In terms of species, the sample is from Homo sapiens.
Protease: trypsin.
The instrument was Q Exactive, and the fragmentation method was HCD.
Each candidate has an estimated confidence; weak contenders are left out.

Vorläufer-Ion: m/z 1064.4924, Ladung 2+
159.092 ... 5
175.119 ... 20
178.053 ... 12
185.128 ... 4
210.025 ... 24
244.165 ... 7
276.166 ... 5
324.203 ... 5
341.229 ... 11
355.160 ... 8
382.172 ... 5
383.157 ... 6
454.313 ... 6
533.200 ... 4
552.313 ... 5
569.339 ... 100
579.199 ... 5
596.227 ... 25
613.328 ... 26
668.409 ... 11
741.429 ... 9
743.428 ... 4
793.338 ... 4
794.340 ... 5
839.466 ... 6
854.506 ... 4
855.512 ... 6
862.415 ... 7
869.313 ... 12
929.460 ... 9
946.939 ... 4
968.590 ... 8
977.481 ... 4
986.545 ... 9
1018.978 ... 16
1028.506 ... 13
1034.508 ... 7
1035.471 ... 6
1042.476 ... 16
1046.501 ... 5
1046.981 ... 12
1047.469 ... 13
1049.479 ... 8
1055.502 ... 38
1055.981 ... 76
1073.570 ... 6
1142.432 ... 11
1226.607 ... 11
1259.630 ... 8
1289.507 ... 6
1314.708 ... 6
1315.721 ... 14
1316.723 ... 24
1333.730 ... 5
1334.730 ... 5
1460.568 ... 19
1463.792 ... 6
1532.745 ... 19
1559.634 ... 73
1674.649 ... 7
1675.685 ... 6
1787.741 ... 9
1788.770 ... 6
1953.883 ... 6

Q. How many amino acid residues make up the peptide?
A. 18 residues.

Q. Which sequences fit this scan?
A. {"ALRLDVGNFSWGSEC[Carbamidomethyl]C[Carbamidomethyl]TR": "99%"}

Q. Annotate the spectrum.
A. 175.119: y(1), 276.166: y(2), 596.227: y(4), 1142.432: y(9), 1289.507: y(10), 1460.568: y(12), 1559.634: y(13), 1674.649: y(14), 1787.741: y(15), 185.128: b(2), 341.229: b(3), 454.313: b(4), 569.339: b(5), 668.409: b(6), 839.466: b(8), 986.545: b(9), 1073.570: b(10), 1532.745: b(14), 579.199: y(4)-NH3, 324.203: b(3)-NH3, 552.313: b(5)-NH3, 1055.981: prec-NH3 2+, 159.092: Imm-W

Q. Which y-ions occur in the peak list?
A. y1, y2, y4, y9, y10, y12, y13, y14 and y15.